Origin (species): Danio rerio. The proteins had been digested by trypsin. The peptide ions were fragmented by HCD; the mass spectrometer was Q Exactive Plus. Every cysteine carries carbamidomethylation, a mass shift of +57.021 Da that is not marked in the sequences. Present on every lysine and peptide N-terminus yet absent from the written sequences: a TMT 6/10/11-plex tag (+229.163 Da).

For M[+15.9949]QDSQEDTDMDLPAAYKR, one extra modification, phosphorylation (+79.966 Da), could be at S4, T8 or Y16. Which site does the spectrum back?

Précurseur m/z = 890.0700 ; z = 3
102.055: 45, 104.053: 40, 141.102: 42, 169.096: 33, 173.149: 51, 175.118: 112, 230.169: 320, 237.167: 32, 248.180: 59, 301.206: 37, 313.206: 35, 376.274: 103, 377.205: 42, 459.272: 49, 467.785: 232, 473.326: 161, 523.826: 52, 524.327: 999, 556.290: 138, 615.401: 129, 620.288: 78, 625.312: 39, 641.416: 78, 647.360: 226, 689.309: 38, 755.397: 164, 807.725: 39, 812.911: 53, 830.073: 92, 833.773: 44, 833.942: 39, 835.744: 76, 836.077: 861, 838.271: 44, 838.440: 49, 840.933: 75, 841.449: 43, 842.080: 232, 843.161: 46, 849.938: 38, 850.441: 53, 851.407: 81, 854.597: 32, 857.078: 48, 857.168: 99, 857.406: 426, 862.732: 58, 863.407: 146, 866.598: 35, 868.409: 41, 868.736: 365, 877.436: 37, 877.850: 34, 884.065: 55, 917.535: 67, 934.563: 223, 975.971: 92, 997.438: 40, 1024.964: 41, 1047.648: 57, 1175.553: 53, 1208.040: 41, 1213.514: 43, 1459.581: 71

It is S4, and not T8, that fits y11(2+) at 755.397, y12(2+) at 812.911 and y13(2+) at 877.436. Looking at y6(2+) at 467.785, y7(2+) at 524.327 and y9(2+) at 647.360, the match is with S4, not with Y16. Modified at S4: M[+15.9949]QDS[+79.9663]QEDTDMDLPAAYKR.

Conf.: 0.99
Fragment assignments:
175.118  y1
934.563  y6
467.785  y6(2+)
1047.648  y7
524.327  y7(2+)
647.360  y9(2+)
755.397  y11(2+)
812.911  y12(2+)
877.436  y13(2+)
1024.964  y15(2+)
377.205  b1
620.288  b3
917.535  y6-NH3
459.272  y6-NH3(2+)
975.971  y15-H3PO4(2+)
556.290  b3-CH4SO
689.309  b4-H3PO4
857.406  parent-H3PO4(3+)
868.736  parent-CH4SO(3+)
884.065  parent-H2O(3+)
141.102  int PA-CO
169.096  int PA
102.055  imm. E
104.053  imm. M
230.169  cleaved tag